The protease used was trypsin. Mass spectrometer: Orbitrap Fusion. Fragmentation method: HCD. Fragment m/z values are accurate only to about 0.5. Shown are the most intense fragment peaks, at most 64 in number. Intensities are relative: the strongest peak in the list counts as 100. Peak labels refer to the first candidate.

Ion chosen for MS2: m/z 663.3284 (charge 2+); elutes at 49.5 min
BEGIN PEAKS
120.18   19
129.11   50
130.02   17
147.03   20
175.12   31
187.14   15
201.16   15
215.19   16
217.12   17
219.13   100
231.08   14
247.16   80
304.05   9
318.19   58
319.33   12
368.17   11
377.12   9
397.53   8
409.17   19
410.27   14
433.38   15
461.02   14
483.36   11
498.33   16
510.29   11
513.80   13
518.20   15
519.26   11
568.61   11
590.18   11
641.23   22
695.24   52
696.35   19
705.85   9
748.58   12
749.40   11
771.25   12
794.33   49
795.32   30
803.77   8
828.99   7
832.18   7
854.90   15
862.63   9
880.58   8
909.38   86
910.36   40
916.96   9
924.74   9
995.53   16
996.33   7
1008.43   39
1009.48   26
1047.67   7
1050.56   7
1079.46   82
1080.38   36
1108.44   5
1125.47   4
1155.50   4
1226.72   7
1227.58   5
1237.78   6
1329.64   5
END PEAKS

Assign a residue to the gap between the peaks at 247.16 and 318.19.
The two peaks differ by 71.03; this matches alanine (A), residue mass 71.04.

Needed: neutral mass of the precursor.
In daltons, 1324.642, from (m/z − 1.00728) × 2.

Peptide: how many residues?
12 residues.

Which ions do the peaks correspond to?
175.12,y1
409.17,y3
695.24,y6
794.33,y7
909.38,y8
1008.43,y9
1079.46,y10
1226.72,y11
247.16,b2
318.19,b3
219.13,a2
120.18,immonium F
696.35,y6 M+1
795.32,y7 M+1
910.36,y8 M+1
1009.48,y9 M+1
1227.58,y11 M+1

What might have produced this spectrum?
VFAVDVGNDYAR, probability 99%

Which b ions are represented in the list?
b2 and b3.